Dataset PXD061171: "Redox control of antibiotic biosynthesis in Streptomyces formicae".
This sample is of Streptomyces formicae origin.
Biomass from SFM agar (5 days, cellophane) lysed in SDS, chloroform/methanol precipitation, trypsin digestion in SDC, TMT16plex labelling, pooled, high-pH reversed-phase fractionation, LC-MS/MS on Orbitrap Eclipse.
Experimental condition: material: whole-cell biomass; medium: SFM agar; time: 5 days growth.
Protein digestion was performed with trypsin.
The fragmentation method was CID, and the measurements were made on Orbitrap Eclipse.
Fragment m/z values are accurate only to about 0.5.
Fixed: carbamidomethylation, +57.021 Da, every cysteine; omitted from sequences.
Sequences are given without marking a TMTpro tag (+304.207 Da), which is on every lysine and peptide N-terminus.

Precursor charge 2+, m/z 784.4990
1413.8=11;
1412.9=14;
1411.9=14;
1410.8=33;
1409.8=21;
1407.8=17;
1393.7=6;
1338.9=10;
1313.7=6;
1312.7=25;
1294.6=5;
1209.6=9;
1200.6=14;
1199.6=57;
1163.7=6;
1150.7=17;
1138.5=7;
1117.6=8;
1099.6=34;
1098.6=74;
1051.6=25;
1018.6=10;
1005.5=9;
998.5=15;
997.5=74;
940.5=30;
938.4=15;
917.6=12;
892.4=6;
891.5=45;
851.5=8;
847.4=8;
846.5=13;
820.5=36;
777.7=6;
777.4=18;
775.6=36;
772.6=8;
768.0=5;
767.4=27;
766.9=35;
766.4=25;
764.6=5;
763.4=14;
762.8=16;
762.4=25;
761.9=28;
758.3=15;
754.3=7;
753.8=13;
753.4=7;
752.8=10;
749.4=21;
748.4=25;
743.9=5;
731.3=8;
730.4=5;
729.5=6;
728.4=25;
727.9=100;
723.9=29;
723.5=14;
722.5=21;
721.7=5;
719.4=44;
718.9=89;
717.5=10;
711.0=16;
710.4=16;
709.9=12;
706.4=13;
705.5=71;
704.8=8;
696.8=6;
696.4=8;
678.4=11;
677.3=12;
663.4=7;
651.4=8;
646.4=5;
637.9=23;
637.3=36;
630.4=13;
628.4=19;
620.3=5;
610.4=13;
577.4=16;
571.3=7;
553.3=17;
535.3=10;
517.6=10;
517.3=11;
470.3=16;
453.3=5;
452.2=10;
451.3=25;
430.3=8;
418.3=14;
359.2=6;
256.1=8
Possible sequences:
  LVLSEATVK	0.99
Theoretical neutral mass: 1566.9842 Da; Precursor mass error: -0.5 ppm; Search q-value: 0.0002; Precursor neutral mass: 1566.983 Da; Residues the ladder does not order: none
Peak annotations: 418.3 (b1) | 451.3 (y1) | 452.2 (y1 13C) | 517.3 (b2) | 630.4 (b3) | 651.4 (y3) | 717.5 (b4) | 722.5 (y4) | 775.6 (parent-H2O 2+) | 846.5 (b5) | 847.4 (b5 13C) | 851.5 (y5) | 917.6 (b6) | 938.4 (y6) | 1018.6 (b7) | 1051.6 (y7) | 1117.6 (b8) | 1150.7 (y8)